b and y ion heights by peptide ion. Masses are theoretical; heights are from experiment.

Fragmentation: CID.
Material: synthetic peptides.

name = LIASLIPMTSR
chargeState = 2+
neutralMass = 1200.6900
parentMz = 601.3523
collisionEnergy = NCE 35
mz height label
175.119 6 y1
227.175 86 b2
262.151 22 y2
296.150 21 y5^2
298.213 37 b3
363.199 18 y3
385.245 88 b4
409.234 90 y7^2
488.268 70 y9^2
494.239 19 y4
498.329 337 b5
591.292 999 y5
611.413 197 b6
704.376 479 y6
708.465 6 b7
817.460 86 y7
839.506 12 b8
904.492 98 y8
940.554 33 b9
975.529 291 y9
1027.586 11 b10
1088.613 13 y10

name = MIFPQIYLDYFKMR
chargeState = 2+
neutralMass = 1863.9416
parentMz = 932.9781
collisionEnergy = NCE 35
mz height label
306.159 18 y2
392.200 31 b3
434.254 23 y3
489.253 15 b4
568.284 3 y8^2
581.323 31 y4
617.312 34 b5
624.826 11 y9^2
730.396 108 b6
737.382 999 y11^2
744.386 167 y5
780.402 13 b12^2
810.916 595 y12^2
845.922 15 b13^2
859.413 105 y6
867.458 22 y13^2
893.459 105 b7
972.497 99 y7
1006.543 20 b8
1121.570 27 b9
1135.560 256 y8
1248.645 85 y9
1284.633 16 b10
1376.703 27 y10
1431.702 17 b11
1473.756 182 y11
1559.797 9 b12
1620.824 24 y12
1690.837 11 b13

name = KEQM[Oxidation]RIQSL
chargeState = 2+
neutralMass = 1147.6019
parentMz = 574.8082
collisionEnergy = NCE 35
mz height label
219.134 165 y2
258.145 125 b2
267.123 4 b4^2
345.174 35 b5^2
347.193 112 y3
382.210 10 y6^2
386.203 57 b3
401.716 83 b6^2
446.239 36 y7^2
460.277 62 y4
465.745 999 b7^2
509.261 830 b8^2
616.378 229 y5
689.340 128 b5
763.413 196 y6
802.424 390 b6
891.472 673 y7
930.483 95 b7
1017.515 7 b8
1020.514 979 y8

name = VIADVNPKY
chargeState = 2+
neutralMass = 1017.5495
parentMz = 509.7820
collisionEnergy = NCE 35
mz height label
182.081 160 y1
213.160 264 b2
261.140 2 y4^2
284.197 33 b3
310.176 25 y2
368.187 6 y6^2
399.224 38 b4
403.706 11 y7^2
407.229 76 y3
419.245 212 b8^2
460.248 30 y8^2
498.292 65 b5
521.272 68 y4
612.335 54 b6
620.340 63 y5
709.388 17 b7
735.367 105 y6
806.404 999 y7
837.483 190 b8
919.488 22 y8

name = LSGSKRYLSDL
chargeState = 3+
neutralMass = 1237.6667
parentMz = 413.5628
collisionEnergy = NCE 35
mz height label
132.102 37 y1
201.123 73 b2
237.140 1 b5^2
247.129 14 y2
258.145 1 b3
315.190 2 b6^2
334.161 7 y3
345.177 1 b4
383.708 4 y6^2
447.245 1 y4
447.756 2 y7^2
453.264 16 b8^2
473.272 1 b5
491.272 5 y8^2
496.780 53 b9^2
519.783 727 y9^2
554.293 705 b10^2
563.299 999 y10^2
610.308 1 y5
629.373 1 b6
766.409 1 y6
792.436 2 b7
992.552 1 b9

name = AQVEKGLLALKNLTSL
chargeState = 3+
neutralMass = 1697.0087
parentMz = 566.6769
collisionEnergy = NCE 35
mz height label
200.103 30 b2
219.134 133 y2
299.171 18 b3
307.169 3 b6^2
320.182 65 y3
338.205 11 y6^2
363.711 12 b7^2
394.747 43 y7^2
420.253 74 b8^2
428.214 22 b4
430.266 60 y8^2
433.266 17 y4
455.771 144 b9^2
486.808 53 y9^2
512.313 100 b10^2
547.309 83 y5
556.309 31 b5
576.361 21 b11^2
613.330 14 b6
633.382 32 b12^2
635.908 16 y12^2
675.404 164 y6
689.924 445 b13^2
700.430 58 y13^2
726.414 72 b7
740.448 999 b14^2
749.964 285 y14^2
783.964 563 b15^2
788.488 97 y7
839.499 45 b8
859.525 60 y8
910.536 50 b9
972.609 7 y9
1023.620 66 b10
1151.715 1 b11

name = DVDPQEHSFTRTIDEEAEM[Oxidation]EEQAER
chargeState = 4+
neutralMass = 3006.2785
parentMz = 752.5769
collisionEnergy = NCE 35
mz height label
252.132 17 y4^2
304.162 109 y2
330.130 27 b3
375.199 147 y3
381.175 40 y6^2
411.175 41 b7^2
427.182 22 b4
438.202 30 b11^3
454.691 98 b8^2
454.693 98 y7^2
503.257 243 y4
519.214 135 y8^2
528.225 93 b9^2
547.922 64 b14^3
554.732 67 y9^2
555.241 52 b5
619.254 66 y10^2
632.300 372 y5
651.622 73 y16^3
656.799 121 b11^2
657.629 163 b17^3
684.284 143 b6
707.323 170 b12^2
729.655 174 y18^3
741.288 744 y12^2
761.342 281 y6
763.865 196 b13^2
775.341 83 y19^3
818.356 40 y20^3
821.342 397 b7
821.379 397 b14^2
835.683 157 b21^3
848.354 116 y14^2
878.370 184 b22^3
885.900 293 b15^2
893.393 230 y22^3
902.049 190 b23^3
908.374 301 b8
908.378 301 y7
926.405 94 y15^2
931.735 134 y23^3
945.063 533 b24^3
950.421 726 b16^2
964.758 155 y24^3
976.929 128 y16^2
985.940 907 b17^2
1037.420 64 y8
1050.461 999 b18^2
1050.463 999 y17^2
1055.443 29 b9
1108.458 32 y9
1123.979 250 b19^2
1156.491 12 b10
1162.508 16 y19^2
1188.500 120 b20^2
1237.500 17 y10
1253.022 59 b21^2
1312.592 19 b11
1366.543 2 y11
1446.633 7 y24^2
1481.570 2 y12
1641.750 2 b14
1851.802 5 y15